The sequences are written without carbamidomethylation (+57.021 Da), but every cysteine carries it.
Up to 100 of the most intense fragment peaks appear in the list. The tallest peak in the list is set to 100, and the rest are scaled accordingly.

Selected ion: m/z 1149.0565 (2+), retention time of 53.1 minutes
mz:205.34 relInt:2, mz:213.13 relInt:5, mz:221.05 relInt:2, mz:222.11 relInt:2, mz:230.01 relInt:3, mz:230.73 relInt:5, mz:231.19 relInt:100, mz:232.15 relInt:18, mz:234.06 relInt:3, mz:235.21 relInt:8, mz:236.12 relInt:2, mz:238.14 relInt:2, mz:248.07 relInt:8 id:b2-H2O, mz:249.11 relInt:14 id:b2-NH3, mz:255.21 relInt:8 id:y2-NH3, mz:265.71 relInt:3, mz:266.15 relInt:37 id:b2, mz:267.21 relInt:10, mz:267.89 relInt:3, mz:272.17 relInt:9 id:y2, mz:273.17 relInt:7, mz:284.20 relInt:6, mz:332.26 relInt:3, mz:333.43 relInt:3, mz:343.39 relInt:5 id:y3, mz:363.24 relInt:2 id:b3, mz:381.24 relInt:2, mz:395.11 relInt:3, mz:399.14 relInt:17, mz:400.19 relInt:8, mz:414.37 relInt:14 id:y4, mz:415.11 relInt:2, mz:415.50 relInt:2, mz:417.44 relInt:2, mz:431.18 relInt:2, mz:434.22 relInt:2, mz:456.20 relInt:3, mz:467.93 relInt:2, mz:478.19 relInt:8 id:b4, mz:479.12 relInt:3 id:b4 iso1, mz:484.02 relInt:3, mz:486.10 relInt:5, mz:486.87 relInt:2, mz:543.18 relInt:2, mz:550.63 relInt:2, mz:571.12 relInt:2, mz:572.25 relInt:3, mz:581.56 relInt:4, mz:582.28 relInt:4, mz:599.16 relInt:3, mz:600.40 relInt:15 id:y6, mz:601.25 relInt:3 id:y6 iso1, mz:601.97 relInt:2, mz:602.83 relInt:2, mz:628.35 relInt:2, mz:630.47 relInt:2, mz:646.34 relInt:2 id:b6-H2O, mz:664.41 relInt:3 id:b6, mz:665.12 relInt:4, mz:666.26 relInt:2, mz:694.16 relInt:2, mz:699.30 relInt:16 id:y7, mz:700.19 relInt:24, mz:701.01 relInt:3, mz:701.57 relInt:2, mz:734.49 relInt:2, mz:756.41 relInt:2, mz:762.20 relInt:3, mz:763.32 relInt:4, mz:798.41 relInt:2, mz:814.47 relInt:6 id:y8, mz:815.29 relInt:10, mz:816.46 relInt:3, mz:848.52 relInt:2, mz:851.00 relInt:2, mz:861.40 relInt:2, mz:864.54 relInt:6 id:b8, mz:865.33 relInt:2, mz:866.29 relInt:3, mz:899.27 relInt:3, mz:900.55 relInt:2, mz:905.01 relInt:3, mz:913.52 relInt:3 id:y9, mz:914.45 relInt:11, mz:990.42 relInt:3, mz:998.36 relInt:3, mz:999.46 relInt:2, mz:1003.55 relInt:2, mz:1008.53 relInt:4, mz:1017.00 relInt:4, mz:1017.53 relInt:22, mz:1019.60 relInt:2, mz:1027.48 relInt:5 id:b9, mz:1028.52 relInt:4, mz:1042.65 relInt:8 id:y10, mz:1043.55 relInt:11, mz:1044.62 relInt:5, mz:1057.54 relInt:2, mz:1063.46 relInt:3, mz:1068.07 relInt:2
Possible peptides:
* KHPDADSLYVEEVDVGEAAPR, 99%
Mods: none
Matched intensity: 29%
Backbone bonds with an ion: 14 of 20
Measured neutral mass: 2296.098 Da
Residues whose order the peaks leave open: K1-H2, A5-D6, S7-L8, V10-E11, G16-E17, P20-R21

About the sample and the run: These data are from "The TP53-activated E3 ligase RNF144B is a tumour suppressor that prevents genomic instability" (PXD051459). The sample under study is from Mus musculus. Sample details: material: oncogene-expressing (E1A, HRas G12V) mouse embryonic fibroblasts; genotype: Rnf144b knockdown (shRNA); medium: DMEM with 10% FBS. Cleavage enzyme: trypsin. Which instrument and fragmentation? Orbitrap Eclipse and HCD. Fragment masses are of low resolution, good to about 0.5 m/z.